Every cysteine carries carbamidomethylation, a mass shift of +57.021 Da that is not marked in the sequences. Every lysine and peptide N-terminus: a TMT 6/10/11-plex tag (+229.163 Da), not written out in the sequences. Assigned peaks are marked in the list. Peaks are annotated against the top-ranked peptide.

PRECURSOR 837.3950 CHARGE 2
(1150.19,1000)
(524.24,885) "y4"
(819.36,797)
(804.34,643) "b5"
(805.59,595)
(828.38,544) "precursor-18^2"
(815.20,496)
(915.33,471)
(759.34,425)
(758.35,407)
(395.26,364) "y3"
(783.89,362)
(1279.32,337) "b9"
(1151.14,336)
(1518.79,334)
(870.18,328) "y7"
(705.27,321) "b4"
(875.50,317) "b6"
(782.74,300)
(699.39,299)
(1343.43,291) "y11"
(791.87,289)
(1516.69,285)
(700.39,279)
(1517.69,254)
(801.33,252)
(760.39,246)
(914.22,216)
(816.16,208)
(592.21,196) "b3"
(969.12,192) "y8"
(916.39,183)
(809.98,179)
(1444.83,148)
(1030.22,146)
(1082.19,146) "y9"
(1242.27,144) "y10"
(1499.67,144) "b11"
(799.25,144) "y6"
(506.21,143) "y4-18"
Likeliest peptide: TTCLVACDEGYR (confidence 0.99)
Molecular formula: C66[13C]4H113N18[15N]O24S2 | Explained intensity: 38% | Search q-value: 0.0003 | Protein match: Sushi, von Willebrand factor type A, EGF and pentraxin domain-containing protein 1 (SVEP1, Q4LDE5) | Neutral mass: 1672.775 Da

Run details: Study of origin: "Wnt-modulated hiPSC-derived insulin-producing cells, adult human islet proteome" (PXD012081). The sample was obtained from Homo sapiens. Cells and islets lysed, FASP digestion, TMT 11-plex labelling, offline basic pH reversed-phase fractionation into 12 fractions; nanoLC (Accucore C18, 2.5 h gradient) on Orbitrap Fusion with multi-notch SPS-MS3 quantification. Experimental condition: run type: fraction series; material: hiPSC-derived pancreatic endocrine cells and adult pancreatic islets (mixed in TMT pool); extract: basic pH reversed-phase peptide fraction. Digested with trypsin. The spectra come from Orbitrap Fusion, and fragmentation was by CID. MS2 resolution: low (0.5 m/z tolerance).